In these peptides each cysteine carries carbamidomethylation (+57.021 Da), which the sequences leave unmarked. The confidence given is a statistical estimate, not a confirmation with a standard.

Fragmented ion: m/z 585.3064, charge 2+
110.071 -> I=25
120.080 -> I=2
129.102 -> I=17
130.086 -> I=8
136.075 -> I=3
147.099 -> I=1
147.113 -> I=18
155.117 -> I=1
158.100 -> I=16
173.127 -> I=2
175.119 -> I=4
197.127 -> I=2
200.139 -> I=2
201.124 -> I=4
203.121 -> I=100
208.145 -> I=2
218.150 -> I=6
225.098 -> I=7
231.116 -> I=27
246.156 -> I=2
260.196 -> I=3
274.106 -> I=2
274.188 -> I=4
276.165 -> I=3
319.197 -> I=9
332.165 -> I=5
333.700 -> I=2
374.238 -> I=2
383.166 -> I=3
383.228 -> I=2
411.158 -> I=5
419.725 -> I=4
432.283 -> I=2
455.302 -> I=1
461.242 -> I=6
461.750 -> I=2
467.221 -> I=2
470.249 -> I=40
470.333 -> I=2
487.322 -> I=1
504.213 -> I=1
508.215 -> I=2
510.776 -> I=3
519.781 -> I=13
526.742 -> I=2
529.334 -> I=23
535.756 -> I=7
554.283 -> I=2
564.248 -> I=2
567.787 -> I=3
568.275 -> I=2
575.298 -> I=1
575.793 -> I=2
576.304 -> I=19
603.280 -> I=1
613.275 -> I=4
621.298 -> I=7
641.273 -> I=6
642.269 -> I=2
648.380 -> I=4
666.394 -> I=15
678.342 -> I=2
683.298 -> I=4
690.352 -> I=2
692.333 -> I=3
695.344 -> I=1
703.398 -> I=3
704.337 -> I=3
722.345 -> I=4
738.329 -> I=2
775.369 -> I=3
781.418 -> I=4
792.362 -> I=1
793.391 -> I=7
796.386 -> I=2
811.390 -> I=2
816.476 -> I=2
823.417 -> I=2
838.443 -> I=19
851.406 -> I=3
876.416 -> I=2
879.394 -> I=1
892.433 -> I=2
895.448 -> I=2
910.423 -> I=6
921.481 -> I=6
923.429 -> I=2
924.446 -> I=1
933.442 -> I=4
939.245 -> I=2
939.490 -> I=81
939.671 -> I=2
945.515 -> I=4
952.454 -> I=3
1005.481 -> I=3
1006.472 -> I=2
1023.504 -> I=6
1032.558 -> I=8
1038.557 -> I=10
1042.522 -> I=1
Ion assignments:
* 110.071 = H immonium
* 576.304 = prec-H2O^2
* 147.113 = y1
* 129.102 = y1-H2O
* 130.086 = y1-NH3
* 1032.558 = y9
* 225.098 = b2
* 910.423 = b8
* 1023.504 = b9
* 945.515 = y8
* 683.298 = b6
* 1005.481 = b9-H2O
* 703.398 = y6
* 260.196 = y2
* 796.386 = b7
* 892.433 = b8-H2O
* 467.221 = b4
* 816.476 = y7
* 1006.472 = b9-NH3
* 374.238 = y3
* 487.322 = y4
Peptide candidates:
* HSELSELNLK 90%
PTMs: none | Molecular formula: C50H84N14O18 | Explained intensity: 21% | Cleavages seen: 8 of 9 | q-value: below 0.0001 | Residues the ladder does not order: S5-E6

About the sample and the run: Sample from Scophthalmus maximus. The sample: material: liver lipid droplets; time: 48 hours post-injection; treatment: PBS injection (control). For digestion, trypsin was used. Which instrument and fragmentation? Q Exactive HF and HCD.